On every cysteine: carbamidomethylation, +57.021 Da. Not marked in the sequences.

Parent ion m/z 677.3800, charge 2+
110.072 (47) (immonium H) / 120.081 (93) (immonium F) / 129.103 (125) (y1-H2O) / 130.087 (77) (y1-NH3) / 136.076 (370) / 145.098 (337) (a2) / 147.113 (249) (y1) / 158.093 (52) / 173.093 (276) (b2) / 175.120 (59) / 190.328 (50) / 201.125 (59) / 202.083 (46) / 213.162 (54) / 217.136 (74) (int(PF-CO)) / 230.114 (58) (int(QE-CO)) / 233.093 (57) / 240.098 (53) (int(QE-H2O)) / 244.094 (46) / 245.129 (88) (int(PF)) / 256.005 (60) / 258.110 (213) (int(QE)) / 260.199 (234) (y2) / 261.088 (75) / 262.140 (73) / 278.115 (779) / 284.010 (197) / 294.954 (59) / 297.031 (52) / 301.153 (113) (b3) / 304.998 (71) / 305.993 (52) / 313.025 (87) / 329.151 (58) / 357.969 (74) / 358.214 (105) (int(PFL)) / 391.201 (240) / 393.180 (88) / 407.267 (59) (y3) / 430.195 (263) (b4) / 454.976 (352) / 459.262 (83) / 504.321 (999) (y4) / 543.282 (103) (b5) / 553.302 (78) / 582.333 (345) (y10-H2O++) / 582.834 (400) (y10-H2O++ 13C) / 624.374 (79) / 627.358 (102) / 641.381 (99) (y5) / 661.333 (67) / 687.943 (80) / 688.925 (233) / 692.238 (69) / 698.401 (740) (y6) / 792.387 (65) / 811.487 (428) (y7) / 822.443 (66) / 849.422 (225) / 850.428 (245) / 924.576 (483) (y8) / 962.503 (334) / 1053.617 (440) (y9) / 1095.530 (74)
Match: TAQELLGHPFLK - 0.90
Modifications: none
Molecular formula: C63H100N16O17
Monoisotopic mass: 1352.7452 Da
Cleavages seen: 10 of 11
Taxon: Homo sapiens
Observed mass: 1352.745 Da
Order not fixed by the main ion series: T1-A2

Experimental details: The sample was taken from Homo sapiens. Method used for fragmentation: HCD.